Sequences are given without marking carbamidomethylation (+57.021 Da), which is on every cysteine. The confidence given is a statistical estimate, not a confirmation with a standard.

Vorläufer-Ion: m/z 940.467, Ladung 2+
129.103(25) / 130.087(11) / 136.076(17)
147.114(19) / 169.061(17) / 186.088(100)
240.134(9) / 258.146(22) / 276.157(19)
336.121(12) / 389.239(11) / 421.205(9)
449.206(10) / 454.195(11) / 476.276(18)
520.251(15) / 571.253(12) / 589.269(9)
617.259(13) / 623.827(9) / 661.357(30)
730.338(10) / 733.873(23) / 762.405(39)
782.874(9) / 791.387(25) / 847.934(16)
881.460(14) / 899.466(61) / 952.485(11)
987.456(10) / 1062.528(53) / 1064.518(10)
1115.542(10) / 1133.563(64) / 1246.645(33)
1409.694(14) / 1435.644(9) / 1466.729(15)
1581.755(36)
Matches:
* ANLN(+0.98)GYLAYHTGQSLEK | 99%
Calculated mass: 1878.9112 Da
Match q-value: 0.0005
Residues whose order the peaks leave open: A1-N2, G12-Q13
Fragment annotation:
129.103(25) [y1-H2O] / 130.087(11) [y1-NH3] / 136.076(17) [immonium Y]
147.114(19) [y1] / 169.061(17) [b2-NH3] / 186.088(100) [b2]
240.134(9) [none] / 258.146(22) [y2-H2O] / 276.157(19) [y2]
336.121(12) [internal-N(+0.98)GY] / 389.239(11) [y3] / 421.205(9) [none]
449.206(10) [internal-LN(+0.98)GY] / 454.195(11) [b5-NH3] / 476.276(18) [y4]
520.251(15) [none] / 571.253(12) [none] / 589.269(9) [none]
617.259(13) [b6-NH3] / 623.827(9) [y11 2+] / 661.357(30) [y6]
730.338(10) [b7-NH3] / 733.873(23) [y13 2+] / 762.405(39) [y7]
782.874(9) [y14-NH3 2+] / 791.387(25) [y14 2+] / 847.934(16) [y15 2+]
881.460(14) [y8-H2O] / 899.466(61) [y8] / 952.485(11) [none]
987.456(10) [none] / 1062.528(53) [y9] / 1064.518(10) [none]
1115.542(10) [y10-H2O] / 1133.563(64) [y10] / 1246.645(33) [y11]
1409.694(14) [y12] / 1435.644(9) [none] / 1466.729(15) [y13]
1581.755(36) [y14]

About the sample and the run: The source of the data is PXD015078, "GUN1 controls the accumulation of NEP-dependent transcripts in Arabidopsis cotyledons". Sample species: Arabidopsis thaliana. The sample: strain: Col-0; genotype: wild type; material: seedlings (cotyledons); treatment: none (no lincomycin); time: 6 days after sowing; extract: soluble protein fraction. Proteins were proteolysed with trypsin. MS/MS acquired on Q Exactive.